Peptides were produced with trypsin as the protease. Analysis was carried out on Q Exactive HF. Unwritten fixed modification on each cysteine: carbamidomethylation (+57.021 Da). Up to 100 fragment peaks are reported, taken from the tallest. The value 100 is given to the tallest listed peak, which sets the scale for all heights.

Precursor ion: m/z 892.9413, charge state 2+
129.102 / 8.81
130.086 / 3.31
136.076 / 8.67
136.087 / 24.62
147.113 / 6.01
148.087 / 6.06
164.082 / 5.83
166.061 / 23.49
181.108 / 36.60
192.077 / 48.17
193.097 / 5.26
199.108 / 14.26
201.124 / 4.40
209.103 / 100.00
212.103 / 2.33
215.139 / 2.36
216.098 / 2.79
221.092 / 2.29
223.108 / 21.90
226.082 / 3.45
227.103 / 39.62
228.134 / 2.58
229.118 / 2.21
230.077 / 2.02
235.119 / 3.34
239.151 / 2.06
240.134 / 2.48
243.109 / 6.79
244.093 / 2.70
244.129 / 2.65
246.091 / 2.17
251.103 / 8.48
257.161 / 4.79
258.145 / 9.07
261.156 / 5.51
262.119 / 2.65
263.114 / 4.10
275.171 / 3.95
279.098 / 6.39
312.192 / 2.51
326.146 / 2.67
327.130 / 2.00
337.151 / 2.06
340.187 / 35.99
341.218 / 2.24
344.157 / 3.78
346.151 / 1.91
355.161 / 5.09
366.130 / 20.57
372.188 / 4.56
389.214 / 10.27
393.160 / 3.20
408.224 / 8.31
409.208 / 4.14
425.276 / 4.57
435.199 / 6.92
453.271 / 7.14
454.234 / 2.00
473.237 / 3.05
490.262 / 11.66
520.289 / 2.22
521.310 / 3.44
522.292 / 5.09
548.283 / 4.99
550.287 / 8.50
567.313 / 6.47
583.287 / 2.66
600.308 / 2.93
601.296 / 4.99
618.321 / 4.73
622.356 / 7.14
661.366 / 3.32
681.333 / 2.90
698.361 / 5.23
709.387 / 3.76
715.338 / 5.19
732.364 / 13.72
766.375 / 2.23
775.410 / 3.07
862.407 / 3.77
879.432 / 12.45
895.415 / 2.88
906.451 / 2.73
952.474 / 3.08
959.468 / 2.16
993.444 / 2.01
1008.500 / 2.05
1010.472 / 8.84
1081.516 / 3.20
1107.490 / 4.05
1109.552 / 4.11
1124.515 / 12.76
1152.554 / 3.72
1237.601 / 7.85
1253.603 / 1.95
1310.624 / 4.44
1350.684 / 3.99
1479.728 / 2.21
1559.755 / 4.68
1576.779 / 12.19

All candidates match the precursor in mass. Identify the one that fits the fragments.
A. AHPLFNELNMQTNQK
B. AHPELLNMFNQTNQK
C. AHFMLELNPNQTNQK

The answer is B, AHPELLNMFNQTNQK.

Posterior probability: 0.99
Matched peaks: {"y(1)-H2O": 129.102, "y(1)-NH3": 130.086, "y(1)": 147.113, "a(2)": 181.108, "int. PE-CO": 199.108, "b(2)": 209.103, "int. TN": 216.098, "int. PE": 227.103, "int. LN": 228.134, "int. HP": 235.119, "int. NQ": 243.109, "int. NM": 246.091, "y(2)-H2O": 257.161, "y(2)-NH3": 258.145, "int. FN": 262.119, "y(2)": 275.171, "int. NQT-H2O": 326.146, "int. PEL": 340.187, "int. LLN": 341.218, "int. NQT": 344.157, "y(3)-NH3": 372.188, "y(3)": 389.214, "int. NMF": 393.160, "b(4)": 435.199, "int. PELL": 453.271, "y(4)-NH3": 473.237, "y(4)": 490.262, "a(5)": 520.289, "b(5)": 548.283, "int. PELLN": 567.313, "y(5)-H2O": 600.308, "y(5)-NH3": 601.296, "y(5)": 618.321, "b(6)": 661.366, "y(6)-NH3": 715.338, "y(6)": 732.364, "b(7)": 775.410, "y(7)-NH3": 862.407, "y(7)": 879.432, "b(8)": 906.451, "y(8)-NH3": 993.444, "y(8)": 1010.472, "y(9)-NH3": 1107.490, "y(9)": 1124.515, "y(10)": 1237.601, "y(11)": 1350.684, "y(12)": 1479.728, "y(13)-NH3": 1559.755, "y(13)": 1576.779}